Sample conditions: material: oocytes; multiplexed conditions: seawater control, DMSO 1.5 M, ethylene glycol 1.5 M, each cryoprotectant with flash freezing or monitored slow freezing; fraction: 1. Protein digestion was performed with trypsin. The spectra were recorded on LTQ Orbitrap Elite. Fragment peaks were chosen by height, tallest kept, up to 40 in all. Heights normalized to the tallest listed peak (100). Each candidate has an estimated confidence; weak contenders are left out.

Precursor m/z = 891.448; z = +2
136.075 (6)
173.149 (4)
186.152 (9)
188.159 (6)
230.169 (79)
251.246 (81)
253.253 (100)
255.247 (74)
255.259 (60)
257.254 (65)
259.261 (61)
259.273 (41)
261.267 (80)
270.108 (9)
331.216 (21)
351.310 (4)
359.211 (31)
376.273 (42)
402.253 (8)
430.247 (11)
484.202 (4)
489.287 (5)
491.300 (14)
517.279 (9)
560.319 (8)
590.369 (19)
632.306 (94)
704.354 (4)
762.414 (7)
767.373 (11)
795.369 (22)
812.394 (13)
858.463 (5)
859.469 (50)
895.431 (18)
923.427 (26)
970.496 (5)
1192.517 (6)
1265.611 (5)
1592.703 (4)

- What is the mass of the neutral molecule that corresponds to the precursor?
  1780.881 Da, from (m/z − 1.00728) × 2.

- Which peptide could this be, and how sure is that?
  {"[+229.1629]-EASDYQPGDVDK[+229.1629]": 0.99}

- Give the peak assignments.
  imm. Y = 136.075 | intact tag = 230.169 | internal-PGD = 270.108 | a1 = 331.216 | b1 = 359.211 | y1 = 376.273 | a2 = 402.253 | b2 = 430.247 | internal-PGDVD = 484.202 | a3 = 489.287 | y2 = 491.300 | b3 = 517.279 | y3 = 590.369 | b4 = 632.306 | y5 = 762.414 | a5 = 767.373 | b5 = 795.369 | y6 = 859.469 | a6 = 895.431 | b6 = 923.427 | y7-NH3 = 970.496 | b9 = 1192.517 | y9 = 1265.611

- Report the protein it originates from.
  F-actin-capping protein subunit alpha (MGAL_10B035843, A0A8B6DYJ0), residues 93 to 104.

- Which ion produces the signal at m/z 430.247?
  The peak at m/z 430.247 is assigned to b2, which represents the first 2 residues (EA), charge 1+.